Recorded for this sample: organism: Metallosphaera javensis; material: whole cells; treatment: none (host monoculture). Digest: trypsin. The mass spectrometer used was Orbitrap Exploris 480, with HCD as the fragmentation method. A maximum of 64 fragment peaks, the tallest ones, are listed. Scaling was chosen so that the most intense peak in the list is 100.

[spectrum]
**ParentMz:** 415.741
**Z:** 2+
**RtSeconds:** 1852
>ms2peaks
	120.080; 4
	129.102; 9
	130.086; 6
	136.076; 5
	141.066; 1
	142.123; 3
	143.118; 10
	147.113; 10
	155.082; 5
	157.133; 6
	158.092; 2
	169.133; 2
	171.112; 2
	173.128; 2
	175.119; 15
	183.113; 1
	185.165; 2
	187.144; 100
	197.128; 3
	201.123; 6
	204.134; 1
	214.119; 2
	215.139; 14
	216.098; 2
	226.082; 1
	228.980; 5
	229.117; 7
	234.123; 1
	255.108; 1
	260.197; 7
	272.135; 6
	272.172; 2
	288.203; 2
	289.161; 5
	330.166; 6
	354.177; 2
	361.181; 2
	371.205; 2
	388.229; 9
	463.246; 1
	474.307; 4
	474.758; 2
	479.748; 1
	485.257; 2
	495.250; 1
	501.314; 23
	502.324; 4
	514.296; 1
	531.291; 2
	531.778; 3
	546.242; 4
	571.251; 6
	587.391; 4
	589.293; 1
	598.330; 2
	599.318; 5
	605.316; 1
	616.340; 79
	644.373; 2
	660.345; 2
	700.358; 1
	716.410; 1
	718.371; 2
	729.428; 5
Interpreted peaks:
mz,ion
175.119,y1 +R
289.161,y2 +N
388.229,y3 +V
501.314,y4 +L
616.340,y5 +D
729.428,y6 +L
215.139,b2 +TL
330.166,b3 +D
158.092,y1-NH3
272.135,y2-NH3
371.205,y3-NH3
598.330,y5-H2O
599.318,y5-NH3
197.128,b2-H2O
187.144,a2
201.123,internal-LD-CO
214.119,internal-VN
229.117,internal-LD
Candidate peptides:
  TLDLVNR (99%)
Mods: none
Elemental formula: C35H63N11O12
Monoisotopic mass: 829.4658 Da
Backbone bonds with an ion: 6 of 6
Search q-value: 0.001
Precursor neutral mass: 829.467 Da